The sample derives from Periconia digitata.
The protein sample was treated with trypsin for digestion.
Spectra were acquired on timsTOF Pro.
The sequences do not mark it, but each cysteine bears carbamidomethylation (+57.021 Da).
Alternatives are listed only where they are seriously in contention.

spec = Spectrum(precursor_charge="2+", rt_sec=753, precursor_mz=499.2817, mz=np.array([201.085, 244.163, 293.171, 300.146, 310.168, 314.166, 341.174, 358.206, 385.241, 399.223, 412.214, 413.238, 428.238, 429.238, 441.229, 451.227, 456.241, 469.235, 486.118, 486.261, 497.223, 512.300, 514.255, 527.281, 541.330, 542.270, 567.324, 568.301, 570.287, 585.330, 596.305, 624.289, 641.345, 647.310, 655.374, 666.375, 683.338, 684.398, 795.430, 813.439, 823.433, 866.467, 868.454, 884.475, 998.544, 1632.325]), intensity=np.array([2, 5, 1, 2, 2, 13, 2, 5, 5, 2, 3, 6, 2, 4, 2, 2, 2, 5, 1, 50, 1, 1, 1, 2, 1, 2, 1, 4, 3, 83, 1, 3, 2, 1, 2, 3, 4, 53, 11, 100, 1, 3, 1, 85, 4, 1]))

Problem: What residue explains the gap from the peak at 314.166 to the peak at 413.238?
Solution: Gap of 99.072 observed, consistent with residue mass 99.068 for valine (V).

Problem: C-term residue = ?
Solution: Lysine, symbol K.

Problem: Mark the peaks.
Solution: y2 at 244.163, y3 at 358.206, y4 at 429.238, y5 at 486.261, y6 at 585.330, y6^2 at 293.171, y7 at 684.398, y8 at 813.439, y9 at 884.475, b3 at 314.166, b4 at 413.238, b5 at 512.300, y3-NH3 at 341.174, y4-NH3 at 412.214, y5-NH3 at 469.235, y6-NH3 at 568.301, y8-H2O at 795.430, y9-H2O at 866.467, a4 at 385.241, int. AE at 201.085, int. AEVV at 399.223

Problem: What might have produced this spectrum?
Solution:
  IAEVVGANPK: secure